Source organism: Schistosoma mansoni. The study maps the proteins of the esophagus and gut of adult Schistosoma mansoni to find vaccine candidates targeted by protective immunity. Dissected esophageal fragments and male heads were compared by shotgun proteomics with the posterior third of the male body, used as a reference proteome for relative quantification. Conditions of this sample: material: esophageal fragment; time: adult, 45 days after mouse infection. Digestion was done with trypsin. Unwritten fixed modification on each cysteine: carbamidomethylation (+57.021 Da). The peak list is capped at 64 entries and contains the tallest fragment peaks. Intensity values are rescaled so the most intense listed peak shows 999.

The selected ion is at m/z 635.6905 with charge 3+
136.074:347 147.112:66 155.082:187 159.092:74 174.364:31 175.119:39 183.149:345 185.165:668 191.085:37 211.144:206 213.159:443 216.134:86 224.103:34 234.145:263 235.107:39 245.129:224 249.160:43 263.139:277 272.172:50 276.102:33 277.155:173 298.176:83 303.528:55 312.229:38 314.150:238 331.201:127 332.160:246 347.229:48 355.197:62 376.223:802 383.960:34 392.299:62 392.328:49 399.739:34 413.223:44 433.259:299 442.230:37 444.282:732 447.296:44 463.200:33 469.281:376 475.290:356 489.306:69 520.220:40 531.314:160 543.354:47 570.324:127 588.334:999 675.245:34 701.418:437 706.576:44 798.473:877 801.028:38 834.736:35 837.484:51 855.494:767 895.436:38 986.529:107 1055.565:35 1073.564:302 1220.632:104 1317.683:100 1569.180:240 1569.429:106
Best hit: VLYVIPFSMGPIGSPLSK
Estimated confidence: near certain
Alternative assignments: nothing close
PTMs: none; Formula: C91H145N19O23S; Theoretical neutral mass: 1904.0481 Da; Intensity explained: 84%; Observed mass: 1904.050 Da; Order not shown by the fragments: V1-L2
Assignments: 136.07 = Imm-Y, 147.11 = y1, 155.08 = internal GP, 183.15 = internal IP-CO, 185.17 = a2, 211.14 = internal IP, 213.16 = b2, 216.13 = y2-H2O, 234.15 = y2, 235.11 = internal FS, 245.13 = internal PF, 249.16 = internal LY-CO, 263.14 = internal YV, 276.10 = internal SMG, 277.16 = internal LY, 298.18 = internal SPL, 314.15 = internal PFS-H2O, 332.16 = internal PFS, 347.23 = y3, 355.20 = internal PIGS, 376.22 = b3, 399.74 = y8^2, 444.28 = y4, 447.30 = a4, 463.20 = internal PFSM, 475.29 = b4, 489.31 = internal LYVI, 520.22 = internal PFSMG, 531.31 = y5, 570.32 = y6-H2O, 588.33 = y6, 701.42 = y7, 798.47 = y8, 837.48 = y9-H2O, 855.49 = y9, 986.53 = y10, 1073.56 = y11, 1220.63 = y12, 1317.68 = y13